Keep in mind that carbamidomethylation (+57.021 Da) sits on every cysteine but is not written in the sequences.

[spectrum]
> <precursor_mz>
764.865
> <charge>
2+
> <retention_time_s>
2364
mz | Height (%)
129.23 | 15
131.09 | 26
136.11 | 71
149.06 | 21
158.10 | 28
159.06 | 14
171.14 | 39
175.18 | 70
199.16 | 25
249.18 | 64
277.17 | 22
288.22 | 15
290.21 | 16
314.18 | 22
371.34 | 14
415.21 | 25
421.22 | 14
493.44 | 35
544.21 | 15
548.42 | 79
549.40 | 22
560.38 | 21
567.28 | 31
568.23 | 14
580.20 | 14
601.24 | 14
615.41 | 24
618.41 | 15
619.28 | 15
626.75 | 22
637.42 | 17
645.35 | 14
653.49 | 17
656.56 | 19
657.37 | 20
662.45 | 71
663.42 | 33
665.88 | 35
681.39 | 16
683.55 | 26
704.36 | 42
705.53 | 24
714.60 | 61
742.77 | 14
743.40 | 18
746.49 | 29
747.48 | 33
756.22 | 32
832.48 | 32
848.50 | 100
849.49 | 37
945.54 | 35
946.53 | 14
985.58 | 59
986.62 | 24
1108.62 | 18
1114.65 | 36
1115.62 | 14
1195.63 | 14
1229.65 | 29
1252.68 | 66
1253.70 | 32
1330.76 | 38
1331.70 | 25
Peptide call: YLGSYLQHYNDR - 99%
Monoisotopic mass: 1527.7106 Da
Share of listed intensity explained: 31%
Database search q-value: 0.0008
Protein: Uncharacterized protein (Tb11.01.3490, Q383B8)
Position in protein: 37-48
Protein's organism: Trypanosoma brucei
Observed mass: 1527.715 Da
Peak annotations:
| m/z | ion |
|---|---|
| 175.18 | y_1+ |
| 290.21 | y_2+ |
| 567.28 | y_4+ |
| 704.36 | y_5+ |
| 832.48 | y_6+ |
| 945.54 | y_7+ |
| 1108.62 | y_8+ |
| 1195.63 | y_9+ |
| 1252.68 | y_10+ |
| 683.55 | y_11++ |
| 277.17 | b_2+ |
| 421.22 | b_4+ |
| 158.10 | y_1-NH3+ |
| 249.18 | a_2+ |
| 756.22 | parent-H2O++ |
| 568.23 | y_4+ isotope |
| 705.53 | y_5+ isotope |
| 946.53 | y_7+ isotope |
| 1253.70 | y_10+ isotope |

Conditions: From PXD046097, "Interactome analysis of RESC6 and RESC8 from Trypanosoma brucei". The sample under study is from Trypanosoma brucei. The study asks how the organizer protein RESC14 shapes protein interactions within the RNA editing substrate binding complex in Trypanosoma brucei mitochondria. RESC6 and RESC8 were TurboID-tagged in a RESC14 RNAi background, biotinylated mitochondrial proteins were pulled down with streptavidin, and the parental 29-13 cells served as the negative control. The sample was digested using trypsin. MS/MS on Orbitrap Fusion Lumos, fragmentation by HCD. Expect fragment mass errors of up to 0.5 m/z.